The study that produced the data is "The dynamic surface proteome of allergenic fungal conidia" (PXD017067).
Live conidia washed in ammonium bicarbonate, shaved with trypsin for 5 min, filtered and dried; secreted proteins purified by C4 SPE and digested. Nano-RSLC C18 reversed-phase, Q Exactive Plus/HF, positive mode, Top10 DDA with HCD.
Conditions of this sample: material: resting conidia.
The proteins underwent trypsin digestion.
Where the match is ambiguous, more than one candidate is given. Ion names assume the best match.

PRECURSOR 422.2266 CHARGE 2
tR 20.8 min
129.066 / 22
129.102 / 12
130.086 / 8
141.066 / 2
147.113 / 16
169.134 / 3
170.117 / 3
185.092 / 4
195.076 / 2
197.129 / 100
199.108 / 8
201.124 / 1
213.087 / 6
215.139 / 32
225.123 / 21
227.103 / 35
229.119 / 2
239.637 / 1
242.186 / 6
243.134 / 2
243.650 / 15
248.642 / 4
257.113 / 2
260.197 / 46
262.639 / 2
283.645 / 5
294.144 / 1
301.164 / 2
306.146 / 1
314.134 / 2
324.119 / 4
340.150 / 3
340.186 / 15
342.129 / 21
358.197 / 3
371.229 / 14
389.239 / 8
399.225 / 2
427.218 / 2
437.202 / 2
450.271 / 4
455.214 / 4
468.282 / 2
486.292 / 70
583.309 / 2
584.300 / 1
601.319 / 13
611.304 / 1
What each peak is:
ion	m/z
y1-H2O	129.10
y1-NH3	130.09
y1	147.11
int. DP-CO	185.09
int. PE-CO	199.11
int. ID-CO	201.12
int. DP	213.09
a2	215.14
b2-H2O	225.12
int. PE	227.10
int. ID	229.12
y2-H2O	242.19
b2	243.13
y4²⁺	243.65
y2	260.20
y5²⁺	301.16
int. DPE-H2O	324.12
b3-H2O	340.15
int. PEL	340.19
int. DPE	342.13
y3-H2O	371.23
y3	389.24
a4	427.22
b4-H2O	437.20
b4	455.21
y4-H2O	468.28
y4	486.29
y5-H2O	583.31
y5	601.32
Assignment: EIDPELK
ID confidence: 99%
Runners-up: none
Formula: C37H62N8O14
Calculated monoisotopic mass: 842.4385 Da
Precursor error: +0.1 ppm
Intensity explained: 70%
Bonds covered: 5 of 6
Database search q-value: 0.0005